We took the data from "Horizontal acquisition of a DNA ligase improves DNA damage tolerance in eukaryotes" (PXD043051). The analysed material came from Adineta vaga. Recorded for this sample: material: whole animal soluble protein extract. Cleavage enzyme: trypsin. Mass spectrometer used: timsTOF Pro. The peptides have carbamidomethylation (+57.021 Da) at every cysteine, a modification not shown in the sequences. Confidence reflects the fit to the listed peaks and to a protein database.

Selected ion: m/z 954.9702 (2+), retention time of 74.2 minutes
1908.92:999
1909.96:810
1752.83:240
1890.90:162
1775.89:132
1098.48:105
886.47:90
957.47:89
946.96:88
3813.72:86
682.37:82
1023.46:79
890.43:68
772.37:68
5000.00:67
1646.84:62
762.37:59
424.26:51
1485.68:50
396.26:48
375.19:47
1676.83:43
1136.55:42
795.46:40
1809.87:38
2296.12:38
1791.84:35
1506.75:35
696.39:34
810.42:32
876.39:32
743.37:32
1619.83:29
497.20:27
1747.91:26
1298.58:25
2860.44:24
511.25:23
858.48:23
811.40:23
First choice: VGPGLGEYIFDKEELQD
Reliability: 0.99
PTMs: none
Molecular formula: C86H129N19O30
Calculated mass: 1907.9153 Da
Precursor mass error: +5.5 ppm
Bonds covered: 8 of 16
Stretches of unproven order: P3-L5, G6-Y8, D11-E14, L15-Q16
What each peak is:
1908.92:999 precursor+
1909.96:810 ?
1752.83:240 y15+
1890.90:162 ?
1775.89:132 b16+
1098.48:105 ?
886.47:90 b9+
957.47:89 ?
946.96:88 ?
3813.72:86 ?
682.37:82 ?
1023.46:79 y8+
890.43:68 ?
772.37:68 ?
5000.00:67 ?
1646.84:62 ?
762.37:59 ?
424.26:51 b5+
1485.68:50 y12+
396.26:48 a5+
375.19:47 y3+
1676.83:43 ?
1136.55:42 y9+
795.46:40 ?
1809.87:38 y16+
2296.12:38 ?
1791.84:35 y16-H2O+
1506.75:35 ?
696.39:34 ?
810.42:32 ?
876.39:32 y7+
743.37:32 y6-H2O+
1619.83:29 ?
497.20:27 ?
1747.91:26 ?
1298.58:25 ?
2860.44:24 ?
511.25:23 ?
858.48:23 ?
811.40:23 ?